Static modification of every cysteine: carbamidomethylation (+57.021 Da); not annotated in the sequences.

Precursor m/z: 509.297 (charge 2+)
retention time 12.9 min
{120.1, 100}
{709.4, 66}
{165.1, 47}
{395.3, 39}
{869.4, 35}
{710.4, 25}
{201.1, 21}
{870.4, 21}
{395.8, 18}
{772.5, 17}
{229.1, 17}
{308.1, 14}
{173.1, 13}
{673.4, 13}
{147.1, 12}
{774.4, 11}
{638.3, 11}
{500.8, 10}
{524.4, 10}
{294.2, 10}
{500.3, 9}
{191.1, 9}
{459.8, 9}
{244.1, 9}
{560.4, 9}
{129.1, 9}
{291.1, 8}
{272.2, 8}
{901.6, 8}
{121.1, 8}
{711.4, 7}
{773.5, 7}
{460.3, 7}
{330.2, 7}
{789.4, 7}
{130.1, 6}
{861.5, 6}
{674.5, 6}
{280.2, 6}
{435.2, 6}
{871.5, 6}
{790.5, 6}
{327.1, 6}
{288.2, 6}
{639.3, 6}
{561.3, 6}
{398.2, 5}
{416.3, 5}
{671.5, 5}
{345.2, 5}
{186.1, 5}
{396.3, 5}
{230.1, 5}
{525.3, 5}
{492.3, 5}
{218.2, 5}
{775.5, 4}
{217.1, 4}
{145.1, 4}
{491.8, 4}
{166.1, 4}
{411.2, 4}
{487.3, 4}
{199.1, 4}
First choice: VETFLRPR [secure]
Modifications: none | Monoisotopic mass: 1016.5767 Da | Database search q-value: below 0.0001 | Source protein: ferredoxin--NADP(+) reductase (Nmar_0253, A9A321) | Location: 211-218 | Measured neutral mass: 1016.579 Da
Peaks accounted for: imm(F) = 120.1, a2 = 201.1, b2 = 229.1, y2 = 272.2, b3 = 330.2, y6++ = 395.3, y3-NH3 = 411.2, y7++ = 459.8, prec-H2O++ = 500.3, y4-NH3 = 524.4, y4-NH3 isotope = 525.3, y5-NH3 = 671.5, y6-NH3 = 772.5, y6-NH3 isotope = 773.5, y6 = 789.4

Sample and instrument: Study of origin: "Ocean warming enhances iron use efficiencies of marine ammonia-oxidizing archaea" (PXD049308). Taxonomy: Nitrosopumilus maritimus SCM1. Sample conditions: strain: SCM1; material: whole cells; medium: trace metal clean medium with 1 mM ammonia. Digest: trypsin. MS instrument: Orbitrap Fusion. Fragments were measured at unit resolution, so match them within 0.5 m/z.